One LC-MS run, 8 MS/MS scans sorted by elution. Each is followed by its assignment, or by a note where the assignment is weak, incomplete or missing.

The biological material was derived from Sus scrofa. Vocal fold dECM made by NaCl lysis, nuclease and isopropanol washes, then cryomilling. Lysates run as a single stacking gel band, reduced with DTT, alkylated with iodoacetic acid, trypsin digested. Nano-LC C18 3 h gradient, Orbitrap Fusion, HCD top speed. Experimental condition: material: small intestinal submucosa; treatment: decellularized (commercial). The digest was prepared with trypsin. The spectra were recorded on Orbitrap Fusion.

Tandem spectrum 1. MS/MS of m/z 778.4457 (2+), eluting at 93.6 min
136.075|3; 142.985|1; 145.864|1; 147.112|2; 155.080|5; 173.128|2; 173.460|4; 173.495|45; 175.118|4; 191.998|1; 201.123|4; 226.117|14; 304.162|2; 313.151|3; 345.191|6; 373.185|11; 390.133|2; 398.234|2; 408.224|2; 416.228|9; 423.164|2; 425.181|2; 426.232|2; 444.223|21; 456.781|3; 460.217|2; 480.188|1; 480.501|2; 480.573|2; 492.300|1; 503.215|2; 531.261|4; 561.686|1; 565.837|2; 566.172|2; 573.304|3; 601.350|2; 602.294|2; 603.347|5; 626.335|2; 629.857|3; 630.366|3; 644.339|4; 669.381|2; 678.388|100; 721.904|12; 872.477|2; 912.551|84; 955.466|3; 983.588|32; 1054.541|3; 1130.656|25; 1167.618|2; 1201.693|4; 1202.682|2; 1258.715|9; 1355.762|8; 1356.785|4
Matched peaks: 175.118 (y1), 304.162 (y2), 603.347 (y4), 912.551 (y7), 456.781 (y7++), 983.588 (y8), 492.300 (y8++), 1130.656 (y9), 565.837 (y9++), 1201.693 (y10), 601.350 (y10++), 1258.715 (y11), 629.857 (y11++), 1355.762 (y12), 678.388 (y12++), 721.904 (y13++), 201.123 (b2), 426.232 (b5), 573.304 (b6), 644.339 (b7), 669.381 (y12-H2O++), 408.224 (b5-H2O), 626.335 (b7-H2O), 173.128 (a2), 155.080 (internal PG), 226.117 (internal PGA), 313.151 (internal SPGA), 373.185 (internal PGAF), 444.223 (internal PGAFA)
Best hit: ISPGAFAPLVK[Carboxymethyl]LER (0.75) or something unlisted (0.25)

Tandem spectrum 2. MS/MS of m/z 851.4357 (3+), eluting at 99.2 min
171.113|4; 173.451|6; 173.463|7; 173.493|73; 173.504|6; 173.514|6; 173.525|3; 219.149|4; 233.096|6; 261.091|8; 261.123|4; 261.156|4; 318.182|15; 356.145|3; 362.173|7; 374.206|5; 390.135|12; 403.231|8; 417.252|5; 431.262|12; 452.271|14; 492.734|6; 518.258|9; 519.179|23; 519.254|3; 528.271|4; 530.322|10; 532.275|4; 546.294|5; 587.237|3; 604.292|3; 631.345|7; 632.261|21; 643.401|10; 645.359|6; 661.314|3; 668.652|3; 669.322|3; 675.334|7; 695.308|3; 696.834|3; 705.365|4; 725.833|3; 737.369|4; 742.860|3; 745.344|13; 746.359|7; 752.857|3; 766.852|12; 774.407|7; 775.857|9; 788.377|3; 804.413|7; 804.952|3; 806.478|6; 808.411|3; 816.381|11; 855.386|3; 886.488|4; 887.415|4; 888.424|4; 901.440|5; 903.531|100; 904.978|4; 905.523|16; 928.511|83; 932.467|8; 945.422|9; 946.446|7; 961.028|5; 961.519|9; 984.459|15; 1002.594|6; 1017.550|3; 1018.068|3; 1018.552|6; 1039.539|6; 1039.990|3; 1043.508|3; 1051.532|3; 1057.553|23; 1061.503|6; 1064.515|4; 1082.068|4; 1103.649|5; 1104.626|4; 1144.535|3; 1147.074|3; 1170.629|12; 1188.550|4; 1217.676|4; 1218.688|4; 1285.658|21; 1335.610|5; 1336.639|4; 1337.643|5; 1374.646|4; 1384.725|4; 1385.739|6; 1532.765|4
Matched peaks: 261.156 (y2), 431.262 (y4), 530.322 (y5), 806.478 (y7), 903.531 (y8), 452.271 (y8++), 1002.594 (y9), 1103.649 (y10), 1217.676 (y11), 961.028 (y17++), 261.091 (b2), 390.135 (b3), 519.179 (b4), 632.261 (b5), 745.344 (b6), 816.381 (b7), 945.422 (b8), 1188.550 (b10), 1335.610 (b11), 775.857 (b13++), 766.852 (b13-H2O++), 946.446 (b16-H2O++), 233.096 (a2), 356.145 (internal PEE), 374.206 (internal PYI), 1218.688 (y11 M+1)
Best hit: M[Dioxidation]PEEILAEKDFNTVPYIVGINK (0.90)

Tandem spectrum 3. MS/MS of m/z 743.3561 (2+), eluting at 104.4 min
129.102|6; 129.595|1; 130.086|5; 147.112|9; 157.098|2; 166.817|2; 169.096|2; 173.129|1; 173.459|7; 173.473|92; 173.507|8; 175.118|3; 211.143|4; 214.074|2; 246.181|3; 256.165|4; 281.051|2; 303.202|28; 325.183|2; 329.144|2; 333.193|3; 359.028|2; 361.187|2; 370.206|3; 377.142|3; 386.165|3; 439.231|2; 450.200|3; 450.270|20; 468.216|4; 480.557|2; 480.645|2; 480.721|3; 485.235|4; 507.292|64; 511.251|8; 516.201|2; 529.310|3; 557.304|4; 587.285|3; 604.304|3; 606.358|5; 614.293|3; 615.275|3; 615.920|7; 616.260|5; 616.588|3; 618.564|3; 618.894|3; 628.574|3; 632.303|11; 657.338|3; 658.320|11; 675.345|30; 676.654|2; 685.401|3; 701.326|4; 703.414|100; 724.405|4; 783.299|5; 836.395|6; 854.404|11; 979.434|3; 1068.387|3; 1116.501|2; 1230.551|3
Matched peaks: 147.112 (y1), 246.181 (y2), 303.202 (y3), 450.270 (y4), 507.292 (y5), 606.358 (y6), 703.414 (y7), 854.404 (y8), 1116.501 (y10), 1230.551 (y11), 157.098 (b2), 256.165 (b3), 370.206 (b4), 485.235 (b5), 632.303 (b6), 783.299 (b7), 130.086 (y1-NH3), 614.293 (b6-H2O), 615.275 (b6-NH3), 129.102 (a2), 604.304 (a6), 329.144 (internal VND), 361.187 (internal VGFG), 377.142 (internal NDF), 386.165 (internal GVND), 557.304 (internal PVGFGV)
Best hit: VGVNDFC[Trioxidation]PVGFGVK (0.90)

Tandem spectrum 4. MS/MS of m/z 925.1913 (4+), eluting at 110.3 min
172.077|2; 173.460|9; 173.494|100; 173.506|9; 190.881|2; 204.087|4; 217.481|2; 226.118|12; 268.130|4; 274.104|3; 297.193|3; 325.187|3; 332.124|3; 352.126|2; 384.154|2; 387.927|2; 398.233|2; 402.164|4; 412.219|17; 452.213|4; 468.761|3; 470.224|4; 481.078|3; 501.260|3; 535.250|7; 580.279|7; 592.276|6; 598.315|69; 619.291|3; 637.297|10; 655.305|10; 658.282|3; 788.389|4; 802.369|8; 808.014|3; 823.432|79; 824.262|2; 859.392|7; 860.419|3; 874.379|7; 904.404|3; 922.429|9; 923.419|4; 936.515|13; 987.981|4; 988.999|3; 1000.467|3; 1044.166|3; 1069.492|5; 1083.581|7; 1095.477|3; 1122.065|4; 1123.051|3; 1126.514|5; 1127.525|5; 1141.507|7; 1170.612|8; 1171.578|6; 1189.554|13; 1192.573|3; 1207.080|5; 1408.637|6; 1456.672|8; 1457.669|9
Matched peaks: 501.260 (y4), 598.315 (y5), 823.432 (y7), 412.219 (y7++), 936.515 (y8), 468.761 (y8++), 1083.581 (y9), 1170.612 (y10), 987.981 (y18++), 274.104 (b3), 402.164 (b5), 655.305 (b8), 922.429 (b11), 1189.554 (b14), 1456.672 (b17), 384.154 (b5-H2O), 580.279 (b7-H2O), 637.297 (b8-H2O), 904.404 (b11-H2O), 226.118 (internal PQ), 268.130 (internal GPP[Oxidation]), 325.187 (internal AGPV), 452.213 (internal PPQE), 535.250 (internal PP[Oxidation]GP[Oxidation]PG), 1457.669 (b17 M+1)
Best hit: TGDAGPVGPP[Oxidation]GP[Oxidation]PGP[Oxidation]PGP[Oxidation]PGPPSGGFDFSFLPQPPQEK (0.10) or TGDAGPVGP[Oxidation]PGPP[Oxidation]GP[Oxidation]PGP[Oxidation]PGPPSGGFDFSFLPQPPQEK (0.10) or TGDAGPVGP[Oxidation]PGP[Oxidation]PGPP[Oxidation]GP[Oxidation]PGPPSGGFDFSFLPQPPQEK (0.10) or TGDAGPVGP[Oxidation]PGP[Oxidation]PGP[Oxidation]PGPP[Oxidation]GPPSGGFDFSFLPQPPQEK (0.10) or something unlisted (0.60)

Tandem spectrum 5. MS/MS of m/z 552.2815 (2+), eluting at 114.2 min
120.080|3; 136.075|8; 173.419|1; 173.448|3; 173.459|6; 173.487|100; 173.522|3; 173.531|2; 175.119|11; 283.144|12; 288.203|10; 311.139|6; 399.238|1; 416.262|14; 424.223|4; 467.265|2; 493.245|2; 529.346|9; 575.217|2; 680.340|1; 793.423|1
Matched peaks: 175.119 (y1), 288.203 (y2), 416.262 (y3), 529.346 (y4), 680.340 (y5), 793.423 (y6), 311.139 (b2), 424.223 (b3), 575.217 (b4), 399.238 (y3-NH3), 283.144 (a2), 120.080 (F immonium), 136.075 (Y immonium)
Best hit: YFLC[Trioxidation]LQLR (0.90)

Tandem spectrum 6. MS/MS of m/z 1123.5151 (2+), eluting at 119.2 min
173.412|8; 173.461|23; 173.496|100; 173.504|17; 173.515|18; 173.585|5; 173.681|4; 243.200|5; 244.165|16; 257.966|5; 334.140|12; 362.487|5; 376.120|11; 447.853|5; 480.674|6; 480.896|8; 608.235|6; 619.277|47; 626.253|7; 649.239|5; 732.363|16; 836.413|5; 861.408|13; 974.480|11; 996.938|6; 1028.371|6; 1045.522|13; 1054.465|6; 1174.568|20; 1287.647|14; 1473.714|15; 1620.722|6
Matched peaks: 244.165 (y2), 619.277 (y5), 732.363 (y6), 861.408 (y7), 974.480 (y8), 1045.522 (y9), 1174.568 (y10), 1287.647 (y11), 1473.714 (y13), 626.253 (b5), 608.235 (b5-H2O), 1054.465 (b9-H2O), 334.140 (internal FGE), 376.120 (internal P[Oxidation]M[Oxidation]D)
Best hit: EYFGEFGEIEAIELP[Oxidation]M[Oxidation]DPK (0.70) or something unlisted (0.30)

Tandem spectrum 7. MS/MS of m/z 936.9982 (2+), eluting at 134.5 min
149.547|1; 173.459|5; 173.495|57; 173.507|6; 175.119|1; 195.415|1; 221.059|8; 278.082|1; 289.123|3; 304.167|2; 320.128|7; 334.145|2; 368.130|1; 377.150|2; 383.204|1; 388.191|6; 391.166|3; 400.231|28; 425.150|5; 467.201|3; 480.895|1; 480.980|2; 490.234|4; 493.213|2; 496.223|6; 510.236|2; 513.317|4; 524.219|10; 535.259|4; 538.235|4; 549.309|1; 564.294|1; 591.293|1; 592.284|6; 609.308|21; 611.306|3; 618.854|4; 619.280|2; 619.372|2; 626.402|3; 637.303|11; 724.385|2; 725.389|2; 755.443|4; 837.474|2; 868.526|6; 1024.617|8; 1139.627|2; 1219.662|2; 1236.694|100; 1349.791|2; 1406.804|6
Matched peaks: 175.119 (y1), 400.231 (y3), 513.317 (y4), 626.402 (y5), 755.443 (y6), 868.526 (y7), 1024.617 (y9), 1236.694 (y11), 618.854 (y11++), 1349.791 (y12), 1406.804 (y13), 221.059 (b2), 320.128 (b3), 467.201 (b4), 524.219 (b5), 637.303 (b6), 383.204 (y3-NH3), 1219.662 (y11-NH3), 496.223 (a5), 609.308 (a6), 304.167 (internal VFG), 611.306 (internal PDGVLE)
Best hit: GM[Dioxidation]VFGIPDGVLELIPQR (0.90)

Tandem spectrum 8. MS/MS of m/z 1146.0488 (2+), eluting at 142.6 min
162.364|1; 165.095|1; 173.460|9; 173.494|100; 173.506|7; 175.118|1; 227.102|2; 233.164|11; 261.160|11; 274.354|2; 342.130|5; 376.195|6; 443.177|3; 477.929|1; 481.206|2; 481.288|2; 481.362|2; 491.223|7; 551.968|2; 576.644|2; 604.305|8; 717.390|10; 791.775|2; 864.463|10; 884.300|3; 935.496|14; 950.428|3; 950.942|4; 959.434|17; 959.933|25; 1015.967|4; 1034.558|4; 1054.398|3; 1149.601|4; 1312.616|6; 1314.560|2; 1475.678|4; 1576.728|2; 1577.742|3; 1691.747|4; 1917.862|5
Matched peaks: 175.118 (y1), 376.195 (y3), 491.223 (y4), 604.305 (y5), 717.390 (y6), 864.463 (y7), 935.496 (y8), 1034.558 (y9), 1149.601 (y10), 1312.616 (y11), 1475.678 (y12), 1576.728 (y13), 1691.747 (y14), 1917.862 (y16), 959.434 (y16++), 1015.967 (y17++), 261.160 (b2), 950.428 (y16-H2O++), 233.164 (a2), 227.102 (internal PE), 342.130 (internal PED), 443.177 (internal PEDT), 959.933 (y16++ M+1), 1577.742 (y13 M+1)
Best hit: IFLPEDTYM[Dioxidation]DVAFLLDNSR (0.90)